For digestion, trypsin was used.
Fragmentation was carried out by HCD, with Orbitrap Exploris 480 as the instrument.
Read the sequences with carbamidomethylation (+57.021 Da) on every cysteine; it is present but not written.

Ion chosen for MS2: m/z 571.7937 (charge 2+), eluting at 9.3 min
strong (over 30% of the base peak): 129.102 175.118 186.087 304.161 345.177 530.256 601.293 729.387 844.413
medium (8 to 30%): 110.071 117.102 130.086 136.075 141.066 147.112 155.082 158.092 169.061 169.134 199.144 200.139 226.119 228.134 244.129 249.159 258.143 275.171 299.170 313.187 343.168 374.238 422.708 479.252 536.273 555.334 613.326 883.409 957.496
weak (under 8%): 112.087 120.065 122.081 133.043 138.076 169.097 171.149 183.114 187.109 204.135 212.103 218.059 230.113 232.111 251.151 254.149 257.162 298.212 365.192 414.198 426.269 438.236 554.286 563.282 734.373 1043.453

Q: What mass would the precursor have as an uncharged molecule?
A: Applying (m/z − 1.00728) × 2 yields 1141.573 Da.

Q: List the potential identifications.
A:
* ANIDKAPEER - almost certain

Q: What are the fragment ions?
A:
| m/z | ion |
|---|---|
| 112.087 | immonium R-NH3 |
| 158.092 | a2 |
| 169.061 | b2-NH3 |
| 169.097 | int AP |
| 175.118 | y1 |
| 186.087 | b2 |
| 200.139 | int KA |
| 228.134 | int NI |
| 244.129 | int DK |
| 299.170 | b3 |
| 304.161 | y2 |
| 414.198 | b4 |
| 422.708 | y7++ |
| 479.252 | y8++ |
| 530.256 | y4 |
| 536.273 | y9++ |
| 563.282 | p-NH3++ |
| 601.293 | y5 |
| 613.326 | b6 |
| 729.387 | y6 |
| 844.413 | y7 |
| 957.496 | y8 |

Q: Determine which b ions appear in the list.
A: b2, b3, b4 and b6.

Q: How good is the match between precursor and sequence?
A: theoretical_mz=571.7937; error=+0.1 ppm.

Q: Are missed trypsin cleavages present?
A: 1 missed: after K5.

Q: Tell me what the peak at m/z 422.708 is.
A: That peak, m/z 422.708, is y7++: the last 7 residues (DKAPEER), charge 2+.